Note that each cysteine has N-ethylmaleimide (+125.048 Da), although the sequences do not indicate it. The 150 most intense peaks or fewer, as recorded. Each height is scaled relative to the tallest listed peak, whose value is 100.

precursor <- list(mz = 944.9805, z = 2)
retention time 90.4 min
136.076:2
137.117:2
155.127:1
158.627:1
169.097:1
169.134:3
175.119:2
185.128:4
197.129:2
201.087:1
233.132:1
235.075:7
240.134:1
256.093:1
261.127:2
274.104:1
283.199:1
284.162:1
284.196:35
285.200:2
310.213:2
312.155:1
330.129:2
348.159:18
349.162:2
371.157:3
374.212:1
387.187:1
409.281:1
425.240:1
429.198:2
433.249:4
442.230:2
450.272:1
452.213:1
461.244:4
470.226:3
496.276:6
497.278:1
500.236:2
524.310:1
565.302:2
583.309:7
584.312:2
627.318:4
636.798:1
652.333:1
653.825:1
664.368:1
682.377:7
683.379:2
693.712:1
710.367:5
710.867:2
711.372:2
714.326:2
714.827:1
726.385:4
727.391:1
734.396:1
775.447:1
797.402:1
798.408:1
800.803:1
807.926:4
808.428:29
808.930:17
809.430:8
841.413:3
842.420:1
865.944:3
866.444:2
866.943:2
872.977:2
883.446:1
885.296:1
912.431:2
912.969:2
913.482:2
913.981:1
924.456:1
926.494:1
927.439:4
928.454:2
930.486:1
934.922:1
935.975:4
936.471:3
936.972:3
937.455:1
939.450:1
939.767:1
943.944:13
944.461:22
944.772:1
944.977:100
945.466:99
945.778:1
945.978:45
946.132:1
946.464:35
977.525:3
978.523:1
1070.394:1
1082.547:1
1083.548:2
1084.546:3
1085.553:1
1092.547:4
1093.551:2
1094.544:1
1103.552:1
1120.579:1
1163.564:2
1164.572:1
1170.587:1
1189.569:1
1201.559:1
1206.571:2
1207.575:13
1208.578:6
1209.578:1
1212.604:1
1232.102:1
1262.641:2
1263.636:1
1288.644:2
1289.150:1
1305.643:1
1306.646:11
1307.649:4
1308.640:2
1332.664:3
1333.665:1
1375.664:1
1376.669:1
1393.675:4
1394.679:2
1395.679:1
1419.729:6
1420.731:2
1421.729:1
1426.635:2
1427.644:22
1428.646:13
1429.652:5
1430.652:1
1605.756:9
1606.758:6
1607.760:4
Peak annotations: 169.134 internal PV-CO, 185.128 y1, 197.129 internal PV, 256.093 b3-H2O, 274.104 b3, 284.196 y2, 285.200 y2 M+1, 310.213 internal PVL, 312.155 internal DPV, 330.129 internal VDD, 371.157 b4, 409.281 internal PVLV, 425.240 internal DPVL, 442.230 a5, 452.213 b5-H2O, 470.226 b5, 496.276 y4, 497.278 y4 M+1, 524.310 internal PVLVD, 565.302 b6-H2O, 583.309 b6, 584.312 b6 M+1, 627.318 y5, 653.825 y11(2+), 664.368 b7-H2O, 682.377 b7, 683.379 b7 M+1, 710.367 y12(2+), 710.867 y12(2+) M+1, 711.372 y12(2+) M+2, 726.385 y6, 727.391 y6 M+1, 797.402 b8, 798.408 b8 M+1, 808.428 y14(2+), 808.930 y14(2+) M+1, 809.430 y14(2+) M+2, 841.413 y7, 842.420 y7 M+1, 865.944 y15(2+), 866.444 y15(2+) M+1, 866.943 y15(2+) M+2, 912.431 b9, 935.975 precursor-H2O(2+), 936.471 precursor-H2O(2+) M+1, 936.972 precursor-H2O(2+) M+2, 944.977 precursor(2+), 977.525 y8, 978.523 y8 M+1, 1092.547 y9, 1093.551 y9 M+1, 1163.564 b11, 1164.572 b11 M+1, 1189.569 y10-H2O, 1207.575 y10, 1208.578 y10 M+1, 1209.578 y10 M+2, 1262.641 b12, 1263.636 b12 M+1, 1288.644 y11-H2O, 1306.646 y11, 1307.649 y11 M+1, 1375.664 b13-H2O, 1376.669 b13-H2O M+1, 1393.675 b13, 1394.679 b13 M+1, 1395.679 b13 M+2, 1419.729 y12, 1420.731 y12 M+1, 1421.729 y12 M+2, 1605.756 b15, 1606.758 b15 M+1, 1607.760 b15 M+2
Proposed sequence: GTDPVLVDDK[+8.0142]DVMPDVR[+10.0083]
Est. probability: 0.99
Other contenders: n/a
Modifications: a heavy SILAC label on K10 and a heavy SILAC label on R17
Formula: C67[13C]12H131N15[15N]6O29S
Monoisotopic mass: 1887.9367 Da
Error: +5.2 ppm
Matched intensity: 50%
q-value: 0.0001
Source protein: Glucose-6-phosphate isomerase (Pgi, P52029)

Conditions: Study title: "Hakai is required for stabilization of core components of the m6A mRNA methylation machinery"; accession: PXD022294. Material from Drosophila melanogaster was analysed. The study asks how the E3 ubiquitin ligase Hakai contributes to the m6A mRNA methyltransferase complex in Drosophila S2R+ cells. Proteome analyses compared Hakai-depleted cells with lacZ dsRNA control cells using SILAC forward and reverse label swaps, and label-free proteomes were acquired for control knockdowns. The sample: strain: S2R+; material: cells; silac mix: Hakai knockdown (heavy) vs lacZ control knockdown (light), forward. The protease here was trypsin. Fragment spectra were generated by HCD and measured on Q Exactive Plus.